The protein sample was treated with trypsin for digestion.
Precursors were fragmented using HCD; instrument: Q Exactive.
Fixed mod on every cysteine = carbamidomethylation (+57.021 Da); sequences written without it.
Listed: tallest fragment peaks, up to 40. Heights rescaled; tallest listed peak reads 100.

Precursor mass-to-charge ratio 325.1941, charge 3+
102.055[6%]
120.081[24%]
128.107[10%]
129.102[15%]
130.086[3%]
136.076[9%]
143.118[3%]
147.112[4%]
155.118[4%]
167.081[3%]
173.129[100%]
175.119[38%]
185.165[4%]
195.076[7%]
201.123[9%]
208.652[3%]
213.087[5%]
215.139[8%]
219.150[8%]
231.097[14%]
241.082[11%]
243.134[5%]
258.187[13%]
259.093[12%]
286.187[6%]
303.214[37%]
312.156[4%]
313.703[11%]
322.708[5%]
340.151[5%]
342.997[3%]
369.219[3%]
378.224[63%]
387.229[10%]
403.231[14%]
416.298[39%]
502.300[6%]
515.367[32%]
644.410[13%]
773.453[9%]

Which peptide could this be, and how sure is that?
SIEEVIKR
Estimated probability: 0.99

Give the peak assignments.
ion	m/z
a2+	173.13
y6-H2O++	378.22
y3+	416.30
y1+	175.12
y2+	303.21
y4+	515.37
int(EE-CO)	231.10
y4++	258.19
y5+	644.41
int(EE)	259.09
y5-H2O++	313.70
int(EE-H2O)	241.08
y6++	387.23
y6+	773.45
b2+	201.12
int(IE-CO)	215.14
y2-NH3+	286.19
E immonium	102.06
int(IE)	243.13
y5++	322.71
b3-H2O+	312.16
y3++	208.65

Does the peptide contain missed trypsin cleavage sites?
The count is 1, after K7.

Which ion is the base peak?
mz=173.129; ion=a2+; description=the first 2 residues (SI), charge 1+, minus CO

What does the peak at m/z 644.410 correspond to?
m/z 644.410 corresponds to y5+, i.e. the last 5 residues (EVIKR), charge 1+.

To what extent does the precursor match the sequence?
Error in ppm: +0.1 (calculated m/z 325.1941).